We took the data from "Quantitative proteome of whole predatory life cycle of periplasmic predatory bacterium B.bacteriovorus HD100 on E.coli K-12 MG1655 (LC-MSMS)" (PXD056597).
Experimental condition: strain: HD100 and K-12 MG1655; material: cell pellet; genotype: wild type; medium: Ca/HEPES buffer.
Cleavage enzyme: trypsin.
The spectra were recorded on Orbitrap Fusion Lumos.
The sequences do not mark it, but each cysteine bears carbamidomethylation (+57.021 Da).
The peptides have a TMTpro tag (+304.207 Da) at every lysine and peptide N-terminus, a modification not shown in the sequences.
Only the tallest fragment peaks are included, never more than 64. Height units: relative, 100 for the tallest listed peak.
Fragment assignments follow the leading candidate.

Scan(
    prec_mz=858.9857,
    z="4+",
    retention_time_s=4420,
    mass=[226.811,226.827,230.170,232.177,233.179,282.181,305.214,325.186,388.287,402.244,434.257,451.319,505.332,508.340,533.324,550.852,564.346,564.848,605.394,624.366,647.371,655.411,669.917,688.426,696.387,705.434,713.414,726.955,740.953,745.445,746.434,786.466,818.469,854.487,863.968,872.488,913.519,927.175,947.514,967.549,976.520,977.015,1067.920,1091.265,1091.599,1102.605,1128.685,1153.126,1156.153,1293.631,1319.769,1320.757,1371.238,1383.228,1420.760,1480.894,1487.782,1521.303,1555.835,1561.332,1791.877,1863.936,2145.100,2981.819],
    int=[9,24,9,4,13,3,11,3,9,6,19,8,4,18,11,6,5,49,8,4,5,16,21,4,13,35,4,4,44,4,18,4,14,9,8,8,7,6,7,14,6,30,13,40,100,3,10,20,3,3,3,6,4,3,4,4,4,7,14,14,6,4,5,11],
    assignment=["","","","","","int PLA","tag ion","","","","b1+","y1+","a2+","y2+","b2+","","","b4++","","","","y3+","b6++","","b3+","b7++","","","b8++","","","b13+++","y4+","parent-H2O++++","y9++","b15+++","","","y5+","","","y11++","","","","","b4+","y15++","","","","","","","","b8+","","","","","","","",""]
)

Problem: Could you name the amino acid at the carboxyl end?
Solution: K, that is, lysine.

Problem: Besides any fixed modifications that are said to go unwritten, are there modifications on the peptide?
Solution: Negative.

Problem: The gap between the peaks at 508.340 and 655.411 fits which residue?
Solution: They sit 147.071 apart, and that matches phenylalanine (F) (residue mass 147.068).

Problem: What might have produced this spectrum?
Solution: EVYKPLAAPEMSKEEYFGK
Probability correct: 0.99
Not ruled out: nothing close

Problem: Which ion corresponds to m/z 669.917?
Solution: It is b6++ at m/z 669.917: the first 6 residues (EVYKPL), charge 2+.